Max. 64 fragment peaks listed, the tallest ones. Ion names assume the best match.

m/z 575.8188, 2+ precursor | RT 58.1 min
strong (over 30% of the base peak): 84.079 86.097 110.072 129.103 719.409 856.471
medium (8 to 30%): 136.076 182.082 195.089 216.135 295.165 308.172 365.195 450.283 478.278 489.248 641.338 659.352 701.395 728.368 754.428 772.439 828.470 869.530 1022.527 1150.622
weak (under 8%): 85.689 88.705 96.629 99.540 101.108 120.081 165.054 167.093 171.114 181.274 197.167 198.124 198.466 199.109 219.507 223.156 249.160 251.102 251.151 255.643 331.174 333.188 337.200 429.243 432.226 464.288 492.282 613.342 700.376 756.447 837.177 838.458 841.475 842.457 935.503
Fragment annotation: 182.082 is y1+, 295.165 is y2+, 432.226 is y3+, 489.248 is y4+, 659.352 is y6+, 772.439 is y7+, 935.503 is y8+, 1022.527 is y9+, 216.135 is b2+, 492.282 is b4+, 719.409 is b7+, 856.471 is b8+, 198.124 is b2-H2O+, 199.109 is b2-NH3+, 701.395 is b7-H2O+, 838.458 is b8-H2O+, 101.108 is a1+, 464.288 is a4+, 1150.622 is prec+, 167.093 is internal GH-CO, 171.114 is internal IG, 195.089 is internal GH, 223.156 is internal HI-CO, 251.102 is internal SY, 251.151 is internal HI, 308.172 is internal LGH, 365.195 is internal GLGH, 86.097 is immonium L/I, 110.072 is immonium H, 136.076 is immonium Y
Rank 1: KSYIGLGHIY - high
Chemical formula: C55H83N13O14 | Monoisotopic mass: 1149.6182 Da | Matched intensity: 60% | Bonds covered: 8 of 9 | Protein match: H(+)/Cl(-) exchange transporter 6 (CLCN6, P51797) | Taxon: Homo sapiens | Neutral mass: 1149.623 Da | Order taken from the database: G5-L6

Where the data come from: The sample was taken from Homo sapiens. Sample details: extract: MHC class I immunoprecipitated peptides. The peptides under study were measured in the absence of a protease digestion step. Source instrument: orbitrap.